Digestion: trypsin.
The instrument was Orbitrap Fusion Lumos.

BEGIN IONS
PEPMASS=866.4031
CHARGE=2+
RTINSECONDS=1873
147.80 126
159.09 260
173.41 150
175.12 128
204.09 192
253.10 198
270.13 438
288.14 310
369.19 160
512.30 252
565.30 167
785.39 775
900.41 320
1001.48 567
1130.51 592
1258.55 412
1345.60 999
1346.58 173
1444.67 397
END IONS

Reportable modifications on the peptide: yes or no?
No.

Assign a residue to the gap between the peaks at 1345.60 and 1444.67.
With a residue mass of 99.07, valine (V) matches the gap of 99.07.

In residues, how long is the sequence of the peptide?
Residues: 15.

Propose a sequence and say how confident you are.
WTVSQETDSGEHLSR (near certain, 99%)

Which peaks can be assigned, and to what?
1345.60 -> y12, 785.39 -> y7, 1130.51 -> y10, 1001.48 -> y9, 270.13 -> b2-H2O, 1258.55 -> y11, 1444.67 -> y13, 900.41 -> y8, 288.14 -> b2, 159.09 -> immonium W, 512.30 -> y4, 369.19 -> b3-H2O, 175.12 -> y1

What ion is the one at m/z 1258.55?
The peak at m/z 1258.55 is assigned to y11, which represents the last 11 residues (QETDSGEHLSR), charge 1+.